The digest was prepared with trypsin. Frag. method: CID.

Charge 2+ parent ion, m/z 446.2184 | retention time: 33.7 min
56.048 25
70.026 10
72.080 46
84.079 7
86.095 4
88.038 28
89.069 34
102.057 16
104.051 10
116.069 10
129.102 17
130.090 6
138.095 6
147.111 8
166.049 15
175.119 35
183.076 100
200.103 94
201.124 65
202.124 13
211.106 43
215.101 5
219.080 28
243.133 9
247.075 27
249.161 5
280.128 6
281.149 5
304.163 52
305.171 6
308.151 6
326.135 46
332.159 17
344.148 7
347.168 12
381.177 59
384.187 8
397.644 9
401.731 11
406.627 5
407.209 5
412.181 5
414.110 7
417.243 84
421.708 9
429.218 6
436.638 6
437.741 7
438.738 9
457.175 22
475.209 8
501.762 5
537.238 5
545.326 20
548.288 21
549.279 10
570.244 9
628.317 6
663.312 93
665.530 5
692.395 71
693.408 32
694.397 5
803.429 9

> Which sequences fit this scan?
EVDMLER - 0.98

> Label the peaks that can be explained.
663.312 -> y(5); 417.243 -> y(3); 201.124 -> a(2); 304.163 -> y(2); 326.135 -> b(3)-H2O; 72.080 -> Imm-V; 211.106 -> b(2)-H2O; 175.119 -> y(1); 88.038 -> Imm-D; 219.080 -> int. DM-CO; 247.075 -> int. DM; 457.175 -> b(4)-H2O; 548.288 -> y(4); 332.159 -> y(5)++; 102.057 -> a(1); 202.124 -> a(2) isotope; 104.051 -> Imm-M; 243.133 -> int. LE; 344.148 -> b(3); 215.101 -> int. VD; 86.095 -> Imm-L/I

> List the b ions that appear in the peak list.
b3.

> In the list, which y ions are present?
y1, y2, y3, y4 and y5.